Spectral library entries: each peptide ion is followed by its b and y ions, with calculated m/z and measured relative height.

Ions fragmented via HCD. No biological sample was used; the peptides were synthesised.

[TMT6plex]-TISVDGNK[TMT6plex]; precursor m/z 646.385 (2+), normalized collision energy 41
(331.218;84) <b1>
(376.276;33) <y1>
(444.302;40) <b2>
(490.319;6) <y2>
(531.334;48) <b3>
(547.340;100) <y3>
(630.402;7) <b4>
(662.367;35) <y4>
(745.429;60) <b5>
(761.435;14) <y5>
(848.468;37) <y6>
(916.494;7) <b7>
(961.552;21) <y7>

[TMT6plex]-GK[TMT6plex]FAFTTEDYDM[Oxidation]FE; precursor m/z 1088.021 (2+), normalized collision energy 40
(148.060;7) <y1>
(287.192;6) <b1>
(295.129;17) <y2>
(442.164;2) <y3>
(606.363;25) <b7++>
(644.450;24) <b2>
(670.884;23) <b8++>
(728.398;100) <b9++>
(791.518;20) <b3>
(809.930;5) <b10++>
(862.555;25) <b4>
(867.443;35) <b11++>
(1009.624;14) <b5>
(1110.671;6) <b6>
(1211.719;3) <b7>
(1340.761;3) <b8>
(1455.788;6) <b9>

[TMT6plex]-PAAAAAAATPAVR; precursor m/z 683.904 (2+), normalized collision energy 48
(175.119;100) <y1>
(274.187;8) <y2>
(327.223;5) <b1>
(345.224;3) <y3>
(398.260;60) <b2>
(442.277;35) <y4>
(469.297;52) <b3>
(540.334;51) <b4>
(543.325;4) <y5>
(611.371;59) <b5>
(614.362;4) <y6>
(682.409;47) <b6>
(685.399;4) <y7>
(753.446;24) <b7>
(756.436;3) <y8>
(824.483;8) <b8>
(827.473;3) <y9>
(898.510;4) <y10>
(925.530;4) <b9>
(969.548;3) <y11>
(1040.585;2) <y12>
(1093.620;1) <b11>

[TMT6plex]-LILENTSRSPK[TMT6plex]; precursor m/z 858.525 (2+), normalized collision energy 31
(343.254;100) <b1>
(376.276;38) <y1>
(456.338;90) <b2>
(473.328;52) <y2>
(509.796;69) <y7++>
(560.361;45) <y3>
(569.422;38) <b3>
(578.848;17) <b8++>
(622.364;31) <b9++>
(687.401;10) <y10++>
(698.465;52) <b4>
(803.494;10) <y5>
(812.508;28) <b5>
(904.541;14) <y6>
(1000.588;10) <b7>
(1018.584;59) <y7>
(1147.627;45) <y8>
(1156.689;31) <b8>
(1243.721;48) <b9>
(1260.711;93) <y9>
(1373.795;79) <y10>

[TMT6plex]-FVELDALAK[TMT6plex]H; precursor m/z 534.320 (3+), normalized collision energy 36
(156.077;100) <y1>
(257.171;24) <y2++>
(292.690;42) <y3++>
(349.232;24) <y4++>
(377.239;14) <b1>
(384.750;37) <y5++>
(442.264;5) <y6++>
(476.307;31) <b2>
(513.335;66) <y2>
(584.372;80) <y3>
(605.350;75) <b3>
(612.861;3) <y9++>
(697.456;17) <y4>
(718.434;20) <b4>
(723.442;75) <b9++>
(768.493;6) <y5>
(833.461;98) <b5>
(883.520;5) <y6>
(904.498;65) <b6>
(1017.582;8) <b7>
(1088.619;8) <b8>

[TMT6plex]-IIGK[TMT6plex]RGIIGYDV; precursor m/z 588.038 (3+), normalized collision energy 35
(118.086;44) <y1>
(233.113;100) <y2>
(343.254;78) <b1>
(435.812;11) <b4++>
(513.863;22) <b5++>
(542.374;11) <b6++>
(598.916;33) <b7++>
(653.888;22) <y10++>
(655.458;11) <b8++>
(683.969;56) <b9++>
(710.430;67) <y11++>
(765.500;44) <b10++>
(823.014;78) <b11++>

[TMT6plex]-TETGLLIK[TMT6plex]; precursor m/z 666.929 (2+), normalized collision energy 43
(331.218;39) <b1>
(376.276;100) <y1>
(460.260;53) <b2>
(489.360;55) <y2>
(561.308;23) <b3>
(602.444;35) <y3>
(618.330;67) <b4>
(715.528;7) <y4>
(731.414;78) <b5>
(772.549;16) <y5>
(844.498;55) <b6>
(873.597;12) <y6>
(957.582;14) <b7>
(1002.640;7) <y7>

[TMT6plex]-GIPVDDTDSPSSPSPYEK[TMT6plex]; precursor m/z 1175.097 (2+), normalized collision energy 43
(287.192;100) <b1>
(376.276;28) <y1>
(400.276;60) <b2>
(497.328;4) <b3>
(505.318;14) <y2>
(596.397;6) <b4>
(668.382;4) <y3>
(711.424;9) <b5>
(765.434;28) <y4>
(826.451;8) <b6>
(852.466;4) <y5>
(949.519;10) <y6>
(1036.551;3) <y7>
(1042.525;6) <b8>
(1129.557;2) <b9>
(1220.636;2) <y9>
(1307.668;1) <y10>

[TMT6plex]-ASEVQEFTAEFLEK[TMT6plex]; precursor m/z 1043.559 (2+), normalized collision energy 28
(301.207;32) <b1>
(376.276;100) <y1>
(388.239;15) <b2>
(505.318;43) <y2>
(517.282;73) <b3>
(616.350;67) <b4>
(618.402;33) <y3>
(744.409;33) <b5>
(765.471;43) <y4>
(873.452;74) <b6>
(894.513;32) <y5>
(965.551;47) <y6>
(1020.520;66) <b7>
(1066.598;40) <y7>
(1121.568;34) <b8>
(1192.605;28) <b9>
(1213.667;63) <y8>
(1321.647;31) <b10>
(1342.709;25) <y9>
(1468.716;28) <b11>
(1470.768;41) <y10>
(1569.836;31) <y11>
(1581.800;17) <b12>
(1710.842;23) <b13>

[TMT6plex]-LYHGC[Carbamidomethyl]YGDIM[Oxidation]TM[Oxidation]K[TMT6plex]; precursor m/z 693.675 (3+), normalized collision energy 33
(262.159;1) <y2++>
(312.683;3) <y3++>
(322.192;5) <b3++>
(343.254;3) <b1>
(350.703;6) <b4++>
(376.276;14) <y1>
(386.201;4) <y4++>
(430.718;23) <b5++>
(442.743;2) <y5++>
(506.318;9) <b2>
(512.250;7) <b6++>
(523.311;10) <y2>
(540.760;9) <b7++>
(598.274;100) <b8++>
(624.359;19) <y3>
(643.377;18) <b3>
(654.816;13) <b9++>
(700.398;5) <b4>
(728.334;7) <b10++>
(771.394;7) <y4>
(860.429;3) <b5>
(884.478;1) <y5>
(1023.492;1) <b6>
(1056.527;1) <y7>
(1080.513;1) <b7>
(1195.540;6) <b8>
(1308.624;2) <b9>

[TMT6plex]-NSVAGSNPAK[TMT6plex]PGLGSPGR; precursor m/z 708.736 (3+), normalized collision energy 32
(175.119;8) <y1>
(329.193;8) <y3>
(344.213;8) <b1>
(431.245;8) <b2>
(473.247;4) <y5>
(530.314;12) <b3>
(549.335;8) <y9++>
(601.351;8) <b4>
(633.380;32) <y11++>
(658.372;4) <b5>
(692.901;100) <b10++>
(740.405;68) <y8>
(745.404;8) <b6>
(762.428;8) <y14++>
(797.947;16) <y15++>
(826.480;4) <b13++>
(847.481;8) <y16++>
(854.991;4) <b14++>
(859.447;20) <b7>
(890.997;8) <y17++>
(898.507;12) <b15++>
(975.544;12) <b17++>
(1027.537;4) <b9>
(1097.663;8) <y9>
(1265.753;4) <y11>

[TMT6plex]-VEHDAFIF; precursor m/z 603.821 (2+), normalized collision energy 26
(166.086;2) <y1>
(279.170;7) <y2>
(355.687;19) <b4++>
(391.206;84) <b5++>
(458.281;2) <b2>
(464.740;100) <b6++>
(521.282;16) <b7++>
(595.340;4) <b3>
(710.367;6) <b4>
(781.404;14) <b5>
(928.473;23) <b6>
(1041.557;1) <b7>

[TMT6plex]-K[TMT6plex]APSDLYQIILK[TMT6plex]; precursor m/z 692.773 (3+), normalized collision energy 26
(376.276;27) <y1>
(479.292;50) <b5++>
(489.360;45) <y2>
(535.834;14) <b6++>
(602.444;55) <y3>
(617.366;36) <b7++>
(681.395;100) <b8++>
(715.528;27) <y4>
(737.937;100) <b9++>
(794.479;55) <b10++>
(843.586;14) <y5>
(851.021;18) <b11++>
(1006.650;5) <y6>
(1119.734;14) <y7>
(1233.724;5) <b7>

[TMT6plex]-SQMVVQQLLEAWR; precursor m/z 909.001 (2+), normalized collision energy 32
(175.119;59) <y1>
(317.202;48) <b1>
(361.198;16) <y2>
(432.235;71) <y3>
(445.261;54) <b2>
(561.278;19) <y4>
(576.301;72) <b3>
(674.362;19) <y5>
(675.370;100) <b4>
(774.438;70) <b5>
(787.446;19) <y6>
(902.497;41) <b6>
(915.505;23) <y7>
(1030.555;39) <b7>
(1043.563;43) <y8>
(1142.632;65) <y9>
(1143.639;70) <b8>
(1241.700;38) <y10>
(1256.723;24) <b9>
(1372.741;33) <y11>
(1385.766;34) <b10>
(1456.803;18) <b11>
(1500.799;24) <y12>
(1642.882;9) <b12>